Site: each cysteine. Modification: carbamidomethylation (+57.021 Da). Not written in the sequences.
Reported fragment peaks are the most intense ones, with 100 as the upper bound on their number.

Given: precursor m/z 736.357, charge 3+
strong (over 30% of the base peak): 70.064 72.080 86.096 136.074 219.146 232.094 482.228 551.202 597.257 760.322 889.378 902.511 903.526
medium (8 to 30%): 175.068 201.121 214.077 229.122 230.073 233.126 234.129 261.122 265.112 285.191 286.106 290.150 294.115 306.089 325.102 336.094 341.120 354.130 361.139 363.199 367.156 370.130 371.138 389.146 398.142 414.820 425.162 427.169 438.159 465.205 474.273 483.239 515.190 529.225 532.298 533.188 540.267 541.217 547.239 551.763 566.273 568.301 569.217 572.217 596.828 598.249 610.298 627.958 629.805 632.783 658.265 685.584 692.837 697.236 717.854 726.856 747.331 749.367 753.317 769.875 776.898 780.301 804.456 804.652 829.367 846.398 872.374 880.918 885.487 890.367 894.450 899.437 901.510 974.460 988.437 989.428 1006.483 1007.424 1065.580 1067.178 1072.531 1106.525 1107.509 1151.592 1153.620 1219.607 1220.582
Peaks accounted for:
y4	482.23
y5 +D	597.26
y6 +Y	760.32
y7 +E	889.38
y8 +V	988.44
b8	846.40
b10 +PY	1106.53
b11 +I	1219.61
y4-NH3	465.21
b8-NH3	829.37
a2	219.15
P immonium	70.06
V immonium	72.08
L/I immonium	86.10
Y immonium	136.07
Candidates, best first:
1) FVNEGELGPYIVEYDGSYR	highly likely
Modified residues: none
Neutral mass: 2206.049 Da
Order not fixed by the main ion series: F1-G8, P9-Y10, G16-R19

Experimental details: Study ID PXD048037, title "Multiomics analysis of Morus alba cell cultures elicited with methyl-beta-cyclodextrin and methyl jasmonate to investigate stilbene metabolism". Biological source: Morus alba. The sample: material: suspension culture cells; extract: total protein, phenol extraction, tryptic digest; treatment: control (unelicited); time: 72 h. Digestion protease: trypsin. The peptide ions were fragmented by CID; the mass spectrometer was 6550 iFunnel Q-TOF LC/MS.